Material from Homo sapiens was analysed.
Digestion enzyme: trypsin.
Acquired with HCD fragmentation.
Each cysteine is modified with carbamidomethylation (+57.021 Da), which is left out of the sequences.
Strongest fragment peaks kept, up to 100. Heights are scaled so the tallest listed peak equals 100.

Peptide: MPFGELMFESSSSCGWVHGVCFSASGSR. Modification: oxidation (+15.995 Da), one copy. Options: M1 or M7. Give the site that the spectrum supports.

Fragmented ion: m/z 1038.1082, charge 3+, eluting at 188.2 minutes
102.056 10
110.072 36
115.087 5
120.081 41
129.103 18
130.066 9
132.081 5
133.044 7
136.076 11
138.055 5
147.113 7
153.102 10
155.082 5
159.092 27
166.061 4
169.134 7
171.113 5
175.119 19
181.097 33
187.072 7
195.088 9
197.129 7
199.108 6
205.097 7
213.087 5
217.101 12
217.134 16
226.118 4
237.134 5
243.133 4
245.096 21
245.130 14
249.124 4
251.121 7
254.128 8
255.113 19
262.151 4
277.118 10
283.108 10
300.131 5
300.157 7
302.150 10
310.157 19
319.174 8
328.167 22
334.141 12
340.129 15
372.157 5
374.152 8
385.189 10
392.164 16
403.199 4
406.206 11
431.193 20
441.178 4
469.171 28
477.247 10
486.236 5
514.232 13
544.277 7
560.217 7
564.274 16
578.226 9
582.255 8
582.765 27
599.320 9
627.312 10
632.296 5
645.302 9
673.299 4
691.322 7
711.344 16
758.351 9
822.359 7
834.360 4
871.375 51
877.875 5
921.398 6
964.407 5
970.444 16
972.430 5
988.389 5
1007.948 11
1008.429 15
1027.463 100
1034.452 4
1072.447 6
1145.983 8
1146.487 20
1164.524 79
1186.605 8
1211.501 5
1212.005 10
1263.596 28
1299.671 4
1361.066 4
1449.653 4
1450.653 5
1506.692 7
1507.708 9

The assignment to M1 agrees with b2 at 245.096, b3 at 392.164 and b5 at 578.226, while the assignment to M7 does not. site: M1 | peptide: M[Oxidation]PFGELMFESSSSCGWVHGVCFSASGSR.

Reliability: 99%
Explained peaks: 102.056 = imm. E, 110.072 = imm. H, 120.081 = imm. F, 133.044 = imm. C(cam), 159.092 = imm. W, 175.119 = y1, 181.097 = b2-CH4SO, 187.072 = int(GE), 195.088 = int(HG), 205.097 = int(FG), 217.101 = a2, 217.134 = int(PF-CO), 237.134 = int(VH), 243.133 = int(EL), 245.096 = b2, 245.130 = int(PF), 249.124 = int(FE-CO), 262.151 = y2, 277.118 = int(FE), 300.157 = int(GEL), 302.150 = y3-NH3, 319.174 = y3, 328.167 = b3-CH4SO, 334.141 = int(FGE), 374.152 = b3-H2O, 385.189 = b4-CH4SO, 392.164 = b3, 406.206 = y4, 431.193 = int(PFGE), 477.247 = y5, 514.232 = y10(2+), 544.277 = int(PFGEL), 560.217 = b5-H2O, 564.274 = y6, 578.226 = b5, 582.765 = y11(2+), 627.312 = b6-CH4SO, 632.296 = y12(2+), 673.299 = b6-H2O, 691.322 = b6, 711.344 = y7, 758.351 = b7-CH4SO, 822.359 = b7, 871.375 = y8, 964.407 = y18(2+), 970.444 = y9, 1007.948 = y19(2+), 1027.463 = y10, 1072.447 = y20(2+), 1145.983 = y21(2+), 1146.487 = y21(2+) iso1, 1164.524 = y11, 1211.501 = y22(2+), 1212.005 = y22(2+) iso1, 1263.596 = y12, 1361.066 = y25(2+), 1449.653 = y13, 1450.653 = y13 iso1, 1506.692 = y14, 1507.708 = y14 iso1